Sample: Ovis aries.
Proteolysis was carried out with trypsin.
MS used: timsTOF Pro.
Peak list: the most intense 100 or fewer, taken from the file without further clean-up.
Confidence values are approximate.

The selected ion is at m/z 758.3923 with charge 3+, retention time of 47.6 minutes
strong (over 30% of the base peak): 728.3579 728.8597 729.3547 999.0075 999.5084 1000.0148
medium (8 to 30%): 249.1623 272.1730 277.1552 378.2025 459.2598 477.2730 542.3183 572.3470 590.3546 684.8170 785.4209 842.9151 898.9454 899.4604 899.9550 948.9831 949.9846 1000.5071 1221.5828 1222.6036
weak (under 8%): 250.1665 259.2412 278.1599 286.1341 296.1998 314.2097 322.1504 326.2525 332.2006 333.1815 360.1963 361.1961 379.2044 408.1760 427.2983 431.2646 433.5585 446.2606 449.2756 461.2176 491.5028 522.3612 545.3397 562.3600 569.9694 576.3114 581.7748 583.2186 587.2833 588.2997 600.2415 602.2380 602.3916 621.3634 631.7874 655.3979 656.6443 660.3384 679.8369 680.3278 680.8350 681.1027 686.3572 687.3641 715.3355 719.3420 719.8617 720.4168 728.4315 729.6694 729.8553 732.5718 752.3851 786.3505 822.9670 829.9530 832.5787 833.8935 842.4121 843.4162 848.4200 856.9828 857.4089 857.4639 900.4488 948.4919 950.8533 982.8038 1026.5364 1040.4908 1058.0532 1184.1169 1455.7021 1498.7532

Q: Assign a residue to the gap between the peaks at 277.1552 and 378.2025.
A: The two peaks differ by 101.0473; this matches threonine (T), residue mass 101.0477.

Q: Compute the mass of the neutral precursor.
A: The calculation (m/z − 1.00728) × 3 returns 2272.155 Da.

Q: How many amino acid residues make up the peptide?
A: Peptide length = 19 residues.

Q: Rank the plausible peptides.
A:
* YITVLLDPHSYDAVVWEPR, 99%

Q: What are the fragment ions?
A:
mz,ion
272.1730,y2
587.2833,y4
686.3572,y5
785.4209,y6
1221.5828,y10
679.8369,y11 2+
1455.7021,y12
728.3579,y12 2+
842.4121,y14 2+
898.9454,y15 2+
948.4919,y16 2+
999.0075,y17 2+
277.1552,b2
378.2025,b3
477.2730,b4
590.3546,b5
719.3420,y12-H2O 2+
833.8935,y14-NH3 2+
360.1963,b3-H2O
459.2598,b4-H2O
572.3470,b5-H2O
249.1623,a2
449.2756,a4
562.3600,a5
752.3851,precursor-H2O 3+
314.2097,internal-ITV
322.1504,internal-PHS
600.2415,internal-PHSYD
250.1665,a2 isotope
278.1599,b2 isotope
379.2044,b3 isotope
728.8597,y12 2+ isotope
729.3547,y12 2+ 2nd isotope
729.8553,y12 2+ 3rd isotope
842.9151,y14 2+ isotope
843.4162,y14 2+ 2nd isotope
999.5084,y17 2+ isotope
1000.0148,y17 2+ 2nd isotope

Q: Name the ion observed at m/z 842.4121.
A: What appears at m/z 842.4121 is y14 2+, namely the last 14 residues (LDPHSYDAVVWEPR), charge 2+.